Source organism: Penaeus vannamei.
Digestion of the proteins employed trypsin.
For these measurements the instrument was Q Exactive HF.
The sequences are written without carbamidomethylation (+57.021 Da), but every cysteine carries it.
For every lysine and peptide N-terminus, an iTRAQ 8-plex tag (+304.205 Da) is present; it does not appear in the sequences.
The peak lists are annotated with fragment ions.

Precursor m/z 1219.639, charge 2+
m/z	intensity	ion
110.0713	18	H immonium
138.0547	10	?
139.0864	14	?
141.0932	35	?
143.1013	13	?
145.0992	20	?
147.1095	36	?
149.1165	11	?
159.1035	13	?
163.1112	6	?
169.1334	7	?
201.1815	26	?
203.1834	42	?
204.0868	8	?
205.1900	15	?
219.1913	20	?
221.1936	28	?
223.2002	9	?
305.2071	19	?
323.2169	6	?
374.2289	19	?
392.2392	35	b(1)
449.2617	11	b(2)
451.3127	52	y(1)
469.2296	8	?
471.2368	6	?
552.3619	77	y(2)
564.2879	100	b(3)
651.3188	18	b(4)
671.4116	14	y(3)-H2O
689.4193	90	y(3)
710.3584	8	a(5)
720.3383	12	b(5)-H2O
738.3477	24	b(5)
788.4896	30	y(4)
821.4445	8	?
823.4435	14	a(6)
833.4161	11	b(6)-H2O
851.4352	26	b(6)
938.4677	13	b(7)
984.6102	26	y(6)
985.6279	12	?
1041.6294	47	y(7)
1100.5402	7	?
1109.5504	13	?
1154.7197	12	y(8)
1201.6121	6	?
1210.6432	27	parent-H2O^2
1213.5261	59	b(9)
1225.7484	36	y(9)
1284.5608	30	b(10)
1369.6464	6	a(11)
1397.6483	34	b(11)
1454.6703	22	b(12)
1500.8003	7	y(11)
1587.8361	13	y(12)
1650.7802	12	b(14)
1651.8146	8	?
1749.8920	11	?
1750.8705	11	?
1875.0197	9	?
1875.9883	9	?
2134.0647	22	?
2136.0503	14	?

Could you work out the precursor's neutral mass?
2437.263 Da, from (m/z − 1.00728) × 2.

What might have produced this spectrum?
SGDSSLSCDALGPVVHTK
Confidence: 99%
Next best: n/a

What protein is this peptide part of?
Dipeptidyl peptidase 1 (C7M84_002197, A0A423TRJ6), residues 57 to 74 (other genes whose proteins hold it: 2).